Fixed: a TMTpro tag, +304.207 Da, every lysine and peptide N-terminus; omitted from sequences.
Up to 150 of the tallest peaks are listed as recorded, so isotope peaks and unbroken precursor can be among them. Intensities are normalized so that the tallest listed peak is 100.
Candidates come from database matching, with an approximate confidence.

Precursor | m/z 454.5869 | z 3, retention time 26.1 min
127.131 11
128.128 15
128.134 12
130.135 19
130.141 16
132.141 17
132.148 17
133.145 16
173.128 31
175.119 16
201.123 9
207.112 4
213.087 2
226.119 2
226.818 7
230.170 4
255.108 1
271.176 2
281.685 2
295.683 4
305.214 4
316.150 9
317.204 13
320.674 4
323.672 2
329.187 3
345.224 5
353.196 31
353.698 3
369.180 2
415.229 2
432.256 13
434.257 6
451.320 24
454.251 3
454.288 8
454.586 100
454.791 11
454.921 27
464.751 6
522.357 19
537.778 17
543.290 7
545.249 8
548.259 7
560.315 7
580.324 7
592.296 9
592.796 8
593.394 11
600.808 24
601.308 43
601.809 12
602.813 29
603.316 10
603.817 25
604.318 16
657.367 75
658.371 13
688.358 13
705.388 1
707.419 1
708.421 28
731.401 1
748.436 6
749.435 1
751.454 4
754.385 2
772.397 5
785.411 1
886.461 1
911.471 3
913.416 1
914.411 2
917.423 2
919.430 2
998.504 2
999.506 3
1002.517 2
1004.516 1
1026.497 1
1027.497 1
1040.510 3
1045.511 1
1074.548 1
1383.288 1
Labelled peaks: 175.119 = y1 +R | 345.224 = y3 +GI | 432.256 = y4 +S | 560.315 = y5 +Q | 657.367 = y6 +P | 329.187 = y6²⁺ | 772.397 = y7 +D | 464.751 = y8²⁺ +R | 434.257 = b1 +E | 295.683 = b2²⁺ +R | 705.388 = b3 +D | 353.196 = b3²⁺ | 1074.548 = b7 | 537.778 = b7²⁺ | 271.176 = y2-NH3 | 415.229 = y4-NH3 | 543.290 = y5-NH3 | 320.674 = y6-NH3²⁺ | 754.385 = y7-H2O | 911.471 = y8-NH3 | 688.358 = b3-NH3 | 785.411 = b4-NH3 | 454.586 = prec³⁺ | 213.087 = internal-DP | 226.119 = internal-PQ | 305.214 = whole tag | 127.131 = reporter ion | 128.128 = reporter ion | 128.134 = reporter ion | 130.135 = reporter ion | 130.141 = reporter ion | 132.141 = reporter ion | 132.148 = reporter ion | 133.145 = reporter ion | 353.698 = b3²⁺ 13C | 454.921 = prec³⁺ 13C | 658.371 = y6 13C
Sequence: ERDPQSGIR, 99%
Modifications: only the fixed ones; Precursor error: +0.4 ppm; Bond coverage: 8 of 8; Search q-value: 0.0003; Source protein: Methylase (Bd3687, Q6MH69); Protein positions: 156-164; Organism: Bdellovibrio bacteriovorus

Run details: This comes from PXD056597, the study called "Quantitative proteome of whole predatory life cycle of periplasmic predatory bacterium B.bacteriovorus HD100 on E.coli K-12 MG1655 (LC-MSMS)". Sample from Bdellovibrio bacteriovorus HD100. The sample: strain: HD100 and K-12 MG1655; material: cell pellet; genotype: wild type; medium: Ca/HEPES buffer. The sample was digested using trypsin. Measured on Orbitrap Fusion Lumos.